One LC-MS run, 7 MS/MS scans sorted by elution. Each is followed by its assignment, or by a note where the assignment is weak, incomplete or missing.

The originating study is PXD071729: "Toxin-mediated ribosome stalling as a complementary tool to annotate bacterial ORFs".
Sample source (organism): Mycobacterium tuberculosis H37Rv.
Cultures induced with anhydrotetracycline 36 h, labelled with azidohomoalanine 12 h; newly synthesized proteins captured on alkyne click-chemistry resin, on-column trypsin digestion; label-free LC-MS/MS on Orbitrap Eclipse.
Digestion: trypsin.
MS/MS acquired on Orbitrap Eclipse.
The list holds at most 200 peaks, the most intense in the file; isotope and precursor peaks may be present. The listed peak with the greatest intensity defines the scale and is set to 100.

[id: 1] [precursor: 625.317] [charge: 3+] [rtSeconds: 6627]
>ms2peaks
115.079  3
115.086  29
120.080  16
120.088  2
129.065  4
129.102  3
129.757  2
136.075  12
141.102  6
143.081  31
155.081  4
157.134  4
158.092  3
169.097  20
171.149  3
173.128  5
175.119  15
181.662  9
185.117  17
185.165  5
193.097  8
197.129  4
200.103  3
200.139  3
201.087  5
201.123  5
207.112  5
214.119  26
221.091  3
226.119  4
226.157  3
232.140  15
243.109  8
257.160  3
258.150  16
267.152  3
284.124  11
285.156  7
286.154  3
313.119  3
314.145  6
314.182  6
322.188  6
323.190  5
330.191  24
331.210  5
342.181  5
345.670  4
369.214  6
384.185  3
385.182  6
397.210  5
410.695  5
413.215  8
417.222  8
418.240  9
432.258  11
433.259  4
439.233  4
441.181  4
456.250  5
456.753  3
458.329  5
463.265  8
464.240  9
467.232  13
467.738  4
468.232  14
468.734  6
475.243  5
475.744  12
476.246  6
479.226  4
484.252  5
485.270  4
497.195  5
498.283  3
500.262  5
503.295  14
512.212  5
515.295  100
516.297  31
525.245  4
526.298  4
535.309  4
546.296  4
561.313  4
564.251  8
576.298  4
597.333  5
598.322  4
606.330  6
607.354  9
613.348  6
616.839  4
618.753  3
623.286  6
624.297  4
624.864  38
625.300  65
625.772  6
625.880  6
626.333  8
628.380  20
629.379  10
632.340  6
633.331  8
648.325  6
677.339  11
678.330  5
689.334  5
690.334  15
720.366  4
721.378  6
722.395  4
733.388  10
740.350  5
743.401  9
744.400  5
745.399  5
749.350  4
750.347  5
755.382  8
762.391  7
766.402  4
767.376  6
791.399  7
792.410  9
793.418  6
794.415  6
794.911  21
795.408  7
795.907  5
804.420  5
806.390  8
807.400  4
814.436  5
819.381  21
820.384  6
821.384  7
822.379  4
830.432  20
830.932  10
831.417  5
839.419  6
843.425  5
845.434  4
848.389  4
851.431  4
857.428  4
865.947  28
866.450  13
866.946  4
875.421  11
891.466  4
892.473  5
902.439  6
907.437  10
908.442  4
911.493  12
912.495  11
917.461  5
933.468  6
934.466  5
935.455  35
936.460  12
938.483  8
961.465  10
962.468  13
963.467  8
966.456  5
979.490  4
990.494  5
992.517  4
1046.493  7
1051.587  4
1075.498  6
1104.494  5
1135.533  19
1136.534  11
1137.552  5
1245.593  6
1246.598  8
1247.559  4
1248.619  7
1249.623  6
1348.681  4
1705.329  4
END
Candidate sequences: no confident match

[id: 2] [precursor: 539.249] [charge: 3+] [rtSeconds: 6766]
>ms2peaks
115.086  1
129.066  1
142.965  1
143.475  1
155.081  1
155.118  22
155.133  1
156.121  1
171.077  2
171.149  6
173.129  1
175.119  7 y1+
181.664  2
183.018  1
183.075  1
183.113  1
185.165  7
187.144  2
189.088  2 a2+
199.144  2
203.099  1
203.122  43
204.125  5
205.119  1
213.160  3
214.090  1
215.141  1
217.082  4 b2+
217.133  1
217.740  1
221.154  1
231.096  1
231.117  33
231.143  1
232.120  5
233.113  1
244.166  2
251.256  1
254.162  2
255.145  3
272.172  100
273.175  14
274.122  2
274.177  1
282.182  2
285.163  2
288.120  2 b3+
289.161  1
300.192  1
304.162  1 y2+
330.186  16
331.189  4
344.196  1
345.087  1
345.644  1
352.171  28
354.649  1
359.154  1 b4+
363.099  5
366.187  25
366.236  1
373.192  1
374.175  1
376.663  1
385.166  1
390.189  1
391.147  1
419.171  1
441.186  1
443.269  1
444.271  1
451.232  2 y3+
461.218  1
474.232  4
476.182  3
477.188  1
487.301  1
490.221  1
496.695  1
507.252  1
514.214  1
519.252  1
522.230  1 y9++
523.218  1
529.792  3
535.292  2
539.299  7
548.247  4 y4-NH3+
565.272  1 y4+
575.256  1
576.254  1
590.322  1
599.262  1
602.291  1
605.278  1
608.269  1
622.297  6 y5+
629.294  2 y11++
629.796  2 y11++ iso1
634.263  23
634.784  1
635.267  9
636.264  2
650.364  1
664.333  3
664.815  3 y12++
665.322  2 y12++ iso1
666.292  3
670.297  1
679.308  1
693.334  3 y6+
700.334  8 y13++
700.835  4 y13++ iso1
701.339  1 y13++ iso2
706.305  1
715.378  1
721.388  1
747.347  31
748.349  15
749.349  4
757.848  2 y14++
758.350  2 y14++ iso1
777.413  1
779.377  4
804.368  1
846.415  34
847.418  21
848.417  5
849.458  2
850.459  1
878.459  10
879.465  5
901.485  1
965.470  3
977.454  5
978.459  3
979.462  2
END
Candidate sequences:
- TDAATLAQEAGNFER and a sodium ion in place of a proton (+21.982 Da), position not fixed by the fragments [40%]
- another sequence or form [60%]

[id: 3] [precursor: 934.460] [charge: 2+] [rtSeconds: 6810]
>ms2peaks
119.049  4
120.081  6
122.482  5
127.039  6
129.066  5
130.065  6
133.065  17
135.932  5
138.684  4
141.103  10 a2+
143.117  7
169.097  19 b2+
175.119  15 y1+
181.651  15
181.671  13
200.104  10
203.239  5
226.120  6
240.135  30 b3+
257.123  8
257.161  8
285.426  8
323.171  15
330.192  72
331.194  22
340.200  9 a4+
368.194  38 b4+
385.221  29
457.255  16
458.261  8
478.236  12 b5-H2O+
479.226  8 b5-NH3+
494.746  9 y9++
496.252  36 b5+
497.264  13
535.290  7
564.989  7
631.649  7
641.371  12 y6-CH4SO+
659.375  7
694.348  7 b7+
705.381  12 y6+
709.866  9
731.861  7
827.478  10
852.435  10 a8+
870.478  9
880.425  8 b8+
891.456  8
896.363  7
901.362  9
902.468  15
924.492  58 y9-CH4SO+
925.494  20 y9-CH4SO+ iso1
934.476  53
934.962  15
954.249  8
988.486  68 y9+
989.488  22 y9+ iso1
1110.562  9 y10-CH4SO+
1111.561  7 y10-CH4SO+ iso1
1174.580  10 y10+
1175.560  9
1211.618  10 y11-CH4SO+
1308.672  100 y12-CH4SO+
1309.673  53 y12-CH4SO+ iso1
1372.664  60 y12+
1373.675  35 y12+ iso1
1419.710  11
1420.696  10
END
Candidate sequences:
- PAAQQPTWPADQALAM(ox)R [99%]

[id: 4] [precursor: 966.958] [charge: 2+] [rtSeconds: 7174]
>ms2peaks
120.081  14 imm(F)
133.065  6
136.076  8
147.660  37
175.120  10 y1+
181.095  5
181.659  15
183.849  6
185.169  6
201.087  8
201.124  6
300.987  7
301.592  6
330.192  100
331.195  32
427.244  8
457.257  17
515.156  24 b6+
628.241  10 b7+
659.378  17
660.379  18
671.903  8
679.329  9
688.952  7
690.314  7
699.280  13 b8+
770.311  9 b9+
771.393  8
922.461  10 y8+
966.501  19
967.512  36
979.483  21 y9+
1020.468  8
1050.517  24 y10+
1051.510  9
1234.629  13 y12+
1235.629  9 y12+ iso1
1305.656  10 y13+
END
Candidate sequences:
- C(pyrocam)AGGADLAAIAGFC(cam)AQAAVR [35%]
- another sequence or form [65%]

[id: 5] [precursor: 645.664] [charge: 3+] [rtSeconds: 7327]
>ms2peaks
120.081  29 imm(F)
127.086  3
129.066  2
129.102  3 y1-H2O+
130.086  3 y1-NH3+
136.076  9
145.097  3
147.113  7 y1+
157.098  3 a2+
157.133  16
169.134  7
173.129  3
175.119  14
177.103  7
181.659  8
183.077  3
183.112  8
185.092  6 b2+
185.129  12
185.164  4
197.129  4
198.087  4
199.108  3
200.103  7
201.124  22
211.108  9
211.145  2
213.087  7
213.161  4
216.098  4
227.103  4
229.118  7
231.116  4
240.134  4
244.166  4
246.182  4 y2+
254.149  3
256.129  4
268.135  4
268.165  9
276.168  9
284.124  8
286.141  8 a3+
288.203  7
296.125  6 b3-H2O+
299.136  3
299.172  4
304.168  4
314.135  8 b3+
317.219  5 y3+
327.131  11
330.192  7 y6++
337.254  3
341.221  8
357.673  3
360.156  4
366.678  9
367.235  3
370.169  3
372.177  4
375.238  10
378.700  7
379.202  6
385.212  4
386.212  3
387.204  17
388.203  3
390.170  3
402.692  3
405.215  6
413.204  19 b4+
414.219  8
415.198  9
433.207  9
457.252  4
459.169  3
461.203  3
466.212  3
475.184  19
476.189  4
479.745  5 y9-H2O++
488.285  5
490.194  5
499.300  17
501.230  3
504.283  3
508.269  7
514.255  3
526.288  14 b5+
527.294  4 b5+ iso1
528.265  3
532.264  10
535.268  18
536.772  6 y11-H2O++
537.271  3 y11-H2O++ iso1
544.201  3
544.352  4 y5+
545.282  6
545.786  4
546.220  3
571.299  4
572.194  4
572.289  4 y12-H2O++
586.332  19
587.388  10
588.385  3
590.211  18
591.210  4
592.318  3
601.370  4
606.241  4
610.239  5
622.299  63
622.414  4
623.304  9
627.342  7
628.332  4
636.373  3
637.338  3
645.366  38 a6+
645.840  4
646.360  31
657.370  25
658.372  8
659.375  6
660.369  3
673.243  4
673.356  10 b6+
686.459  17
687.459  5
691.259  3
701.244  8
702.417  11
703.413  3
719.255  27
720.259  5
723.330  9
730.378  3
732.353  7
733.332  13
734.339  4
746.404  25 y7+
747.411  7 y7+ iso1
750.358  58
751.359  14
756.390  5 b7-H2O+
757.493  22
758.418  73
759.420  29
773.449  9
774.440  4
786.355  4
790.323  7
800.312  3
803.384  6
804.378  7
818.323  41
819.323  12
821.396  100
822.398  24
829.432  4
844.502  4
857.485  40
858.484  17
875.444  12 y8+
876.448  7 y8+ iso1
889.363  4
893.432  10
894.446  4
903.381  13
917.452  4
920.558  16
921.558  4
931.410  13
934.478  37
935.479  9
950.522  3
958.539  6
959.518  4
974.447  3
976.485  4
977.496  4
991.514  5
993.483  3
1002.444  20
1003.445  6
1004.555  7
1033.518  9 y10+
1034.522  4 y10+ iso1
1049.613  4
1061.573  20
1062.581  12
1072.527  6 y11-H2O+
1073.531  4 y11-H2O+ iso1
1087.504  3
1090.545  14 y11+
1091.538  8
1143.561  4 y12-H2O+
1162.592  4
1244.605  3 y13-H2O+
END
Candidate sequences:
- PSEVIFTAGGTESDNLAVK [99%]

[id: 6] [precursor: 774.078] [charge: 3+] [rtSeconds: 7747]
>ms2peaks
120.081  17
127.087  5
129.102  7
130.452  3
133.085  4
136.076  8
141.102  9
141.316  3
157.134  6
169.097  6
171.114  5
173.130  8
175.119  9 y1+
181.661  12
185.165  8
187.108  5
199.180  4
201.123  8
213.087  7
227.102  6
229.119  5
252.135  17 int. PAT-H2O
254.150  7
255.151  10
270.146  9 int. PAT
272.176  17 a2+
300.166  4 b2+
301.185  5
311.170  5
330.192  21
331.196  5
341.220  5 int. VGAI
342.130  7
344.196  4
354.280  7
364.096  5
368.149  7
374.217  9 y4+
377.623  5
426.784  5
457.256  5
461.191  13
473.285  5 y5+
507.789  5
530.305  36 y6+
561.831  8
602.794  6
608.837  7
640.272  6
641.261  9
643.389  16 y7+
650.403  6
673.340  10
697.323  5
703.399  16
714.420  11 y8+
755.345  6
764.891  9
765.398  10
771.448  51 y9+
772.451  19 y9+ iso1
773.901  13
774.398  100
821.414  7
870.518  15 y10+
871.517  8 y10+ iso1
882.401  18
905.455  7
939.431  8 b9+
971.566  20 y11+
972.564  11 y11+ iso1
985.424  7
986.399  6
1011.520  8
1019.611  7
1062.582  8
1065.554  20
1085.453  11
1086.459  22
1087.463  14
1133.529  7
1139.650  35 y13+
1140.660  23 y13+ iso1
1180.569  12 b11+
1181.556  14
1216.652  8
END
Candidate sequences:
- WIPNGQGGELQPATVGAIGVGAAR as its M+1 isotope [90%]
- WIPN(deam)GQGGELQPATVGAIGVGAAR [5%]

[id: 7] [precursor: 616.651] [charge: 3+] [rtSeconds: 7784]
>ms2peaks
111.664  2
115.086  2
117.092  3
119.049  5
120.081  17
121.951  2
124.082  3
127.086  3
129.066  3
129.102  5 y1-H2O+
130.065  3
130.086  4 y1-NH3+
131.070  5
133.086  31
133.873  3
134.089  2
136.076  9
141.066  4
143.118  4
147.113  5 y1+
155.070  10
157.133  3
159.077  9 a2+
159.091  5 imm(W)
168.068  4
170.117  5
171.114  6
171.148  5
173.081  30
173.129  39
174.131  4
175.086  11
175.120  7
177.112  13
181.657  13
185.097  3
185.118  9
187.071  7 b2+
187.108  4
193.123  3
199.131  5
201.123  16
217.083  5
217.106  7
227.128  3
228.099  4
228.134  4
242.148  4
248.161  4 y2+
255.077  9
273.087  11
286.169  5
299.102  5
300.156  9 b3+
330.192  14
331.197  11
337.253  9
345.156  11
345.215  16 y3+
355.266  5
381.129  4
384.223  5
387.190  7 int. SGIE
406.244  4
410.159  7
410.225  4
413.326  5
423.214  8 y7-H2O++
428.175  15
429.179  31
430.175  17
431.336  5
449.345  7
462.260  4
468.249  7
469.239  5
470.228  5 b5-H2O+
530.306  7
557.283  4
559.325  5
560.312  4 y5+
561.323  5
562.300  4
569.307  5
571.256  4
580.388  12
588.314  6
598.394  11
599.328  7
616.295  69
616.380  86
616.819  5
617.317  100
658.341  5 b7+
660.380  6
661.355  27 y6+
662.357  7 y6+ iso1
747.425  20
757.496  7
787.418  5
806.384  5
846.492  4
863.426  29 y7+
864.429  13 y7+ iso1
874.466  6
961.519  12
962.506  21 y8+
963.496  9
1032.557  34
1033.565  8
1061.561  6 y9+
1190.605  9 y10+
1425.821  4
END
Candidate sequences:
- DAITSGIEVVW(ox)TNTPTK [90%]